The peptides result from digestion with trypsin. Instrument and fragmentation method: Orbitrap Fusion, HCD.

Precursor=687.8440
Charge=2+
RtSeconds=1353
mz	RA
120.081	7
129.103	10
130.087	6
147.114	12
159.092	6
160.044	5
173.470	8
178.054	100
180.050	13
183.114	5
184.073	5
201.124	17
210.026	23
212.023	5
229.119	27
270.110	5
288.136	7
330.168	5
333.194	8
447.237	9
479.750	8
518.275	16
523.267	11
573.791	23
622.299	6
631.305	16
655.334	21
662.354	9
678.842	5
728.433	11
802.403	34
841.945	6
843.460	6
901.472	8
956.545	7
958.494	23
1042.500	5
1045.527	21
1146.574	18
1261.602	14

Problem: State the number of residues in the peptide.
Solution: 12 residues.

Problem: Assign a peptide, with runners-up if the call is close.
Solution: IDTSGVFHANWK
Est. probability: 0.99

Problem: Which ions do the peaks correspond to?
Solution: 120.081 -> imm F, 129.103 -> y_1-H2O, 130.087 -> y_1-NH3, 147.114 -> y_1, 159.092 -> imm W, 201.124 -> a_2, 229.119 -> b_2, 330.168 -> b_3, 333.194 -> y_2, 447.237 -> y_3, 479.750 -> y_8 2+, 518.275 -> y_4, 523.267 -> y_9 2+, 573.791 -> y_10 2+, 622.299 -> y_11-H2O 2+, 631.305 -> y_11 2+, 655.334 -> y_5, 678.842 -> prec-H2O 2+, 802.403 -> y_6, 901.472 -> y_7, 958.494 -> y_8, 1042.500 -> b_10, 1045.527 -> y_9, 1146.574 -> y_10, 1261.602 -> y_11

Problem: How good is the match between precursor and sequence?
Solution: The deviation from the calculated m/z of 687.8437 is +0.5 ppm.

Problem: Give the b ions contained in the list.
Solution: b2, b3 and b10.

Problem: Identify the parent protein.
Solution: 6-phosphogluconate dehydrogenase, decarboxylating (gnd, Q1PUZ1, Kuenenia stuttgartiensis), residues 459 to 470.

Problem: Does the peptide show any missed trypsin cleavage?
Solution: None were missed.